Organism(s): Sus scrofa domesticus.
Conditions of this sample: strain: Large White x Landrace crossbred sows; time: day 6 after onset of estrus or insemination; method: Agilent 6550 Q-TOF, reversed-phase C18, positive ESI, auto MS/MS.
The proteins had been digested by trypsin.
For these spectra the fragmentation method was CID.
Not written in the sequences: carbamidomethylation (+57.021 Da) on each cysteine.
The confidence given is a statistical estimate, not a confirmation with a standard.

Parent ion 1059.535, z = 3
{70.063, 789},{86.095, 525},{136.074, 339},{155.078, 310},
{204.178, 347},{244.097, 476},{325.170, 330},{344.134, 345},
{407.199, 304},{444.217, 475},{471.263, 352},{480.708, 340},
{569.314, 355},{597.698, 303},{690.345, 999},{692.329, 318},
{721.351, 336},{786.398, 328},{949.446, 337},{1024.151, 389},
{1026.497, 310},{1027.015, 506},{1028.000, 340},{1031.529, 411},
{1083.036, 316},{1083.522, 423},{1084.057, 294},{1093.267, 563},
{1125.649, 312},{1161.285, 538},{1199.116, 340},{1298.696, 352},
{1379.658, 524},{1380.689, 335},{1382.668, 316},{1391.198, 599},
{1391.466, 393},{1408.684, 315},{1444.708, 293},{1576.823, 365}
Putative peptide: WVDTQVVLALPYDTPVPGYLNNTVNTMR, about even, 60%
Assignments:
{70.063, 789} imm P,{86.095, 525} imm L/I,{136.074, 339} imm Y,{155.078, 310} unknown,
{204.178, 347} unknown,{244.097, 476} unknown,{325.170, 330} unknown,{344.134, 345} unknown,
{407.199, 304} unknown,{444.217, 475} unknown,{471.263, 352} unknown,{480.708, 340} unknown,
{569.314, 355} unknown,{597.698, 303} unknown,{690.345, 999} y12(2+),{692.329, 318} unknown,
{721.351, 336} unknown,{786.398, 328} unknown,{949.446, 337} y8,{1024.151, 389} unknown,
{1026.497, 310} y18(2+),{1027.015, 506} unknown,{1028.000, 340} unknown,{1031.529, 411} unknown,
{1083.036, 316} y19(2+),{1083.522, 423} unknown,{1084.057, 294} unknown,{1093.267, 563} unknown,
{1125.649, 312} b10,{1161.285, 538} unknown,{1199.116, 340} unknown,{1298.696, 352} unknown,
{1379.658, 524} y12,{1380.689, 335} unknown,{1382.668, 316} unknown,{1391.198, 599} unknown,
{1391.466, 393} unknown,{1408.684, 315} unknown,{1444.708, 293} unknown,{1576.823, 365} unknown